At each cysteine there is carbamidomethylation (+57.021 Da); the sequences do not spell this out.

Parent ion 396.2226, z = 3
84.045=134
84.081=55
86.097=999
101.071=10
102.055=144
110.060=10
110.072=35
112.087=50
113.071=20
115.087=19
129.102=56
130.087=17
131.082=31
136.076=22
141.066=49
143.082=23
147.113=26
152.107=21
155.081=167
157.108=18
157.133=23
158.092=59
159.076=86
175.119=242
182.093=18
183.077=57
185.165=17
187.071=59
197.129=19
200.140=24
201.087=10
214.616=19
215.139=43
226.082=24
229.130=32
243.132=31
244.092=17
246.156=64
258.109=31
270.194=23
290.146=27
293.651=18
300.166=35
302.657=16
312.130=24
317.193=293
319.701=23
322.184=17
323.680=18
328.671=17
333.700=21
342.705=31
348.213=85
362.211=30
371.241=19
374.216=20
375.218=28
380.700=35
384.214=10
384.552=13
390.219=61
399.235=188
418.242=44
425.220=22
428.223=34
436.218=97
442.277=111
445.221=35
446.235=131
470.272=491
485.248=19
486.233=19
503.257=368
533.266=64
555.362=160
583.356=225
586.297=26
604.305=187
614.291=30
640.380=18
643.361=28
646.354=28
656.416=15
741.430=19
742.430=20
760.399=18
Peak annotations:
84.045,immonium E-H2O
86.097,immonium L/I
102.055,immonium E
112.087,immonium R-NH3
115.087,int AA-CO
131.082,int TG-CO
141.066,int TG-H2O
143.082,int AA
157.108,y1-H2O
158.092,y1-NH3
159.076,int TG
175.119,y1
183.077,int EA-H2O
187.071,int GE
197.129,int LT-H2O
201.087,int EA
214.616,y4-H2O^2
215.139,int LT
229.130,y2-NH3
243.132,int IE
246.156,y2
258.109,int GEA
270.194,b2
293.651,y6-H2O^2
300.166,y3-NH3
302.657,y6^2
317.193,y3
333.700,b6-H2O^2
342.705,b6^2
362.211,b7-H2O^2
371.241,a3
390.219,precursor-H2O^3
399.235,b3
428.223,y4-H2O
442.277,a4
446.235,y4
470.272,b4
485.248,y5-H2O
486.233,y5-NH3
503.257,y5
555.362,a5
583.356,b5
586.297,y6-H2O
604.305,y6
741.430,b7
Candidate: RIEALTGEAAR
ID confidence: 0.99
Next best: n/a
Calculated monoisotopic mass: 1185.6466 Da
Mass error: -0.5 ppm
Bond coverage: 9 of 10
From protein: Alanine--tRNA ligase (alaS, Q9A5C1)
Protein's organism: Caulobacter vibrioides
Residues whose order the peaks leave open: R1-I2

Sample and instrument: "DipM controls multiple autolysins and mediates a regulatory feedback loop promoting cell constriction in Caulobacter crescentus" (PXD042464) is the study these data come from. Taxon: Caulobacter vibrioides. Sample conditions: strain: NA1000 derivative; material: cells; extract: anti-FLAG co-immunoprecipitation after formaldehyde crosslinking. The sample was digested using trypsin. Mass spectrometer: Q Exactive Plus. Fragmentation method: HCD.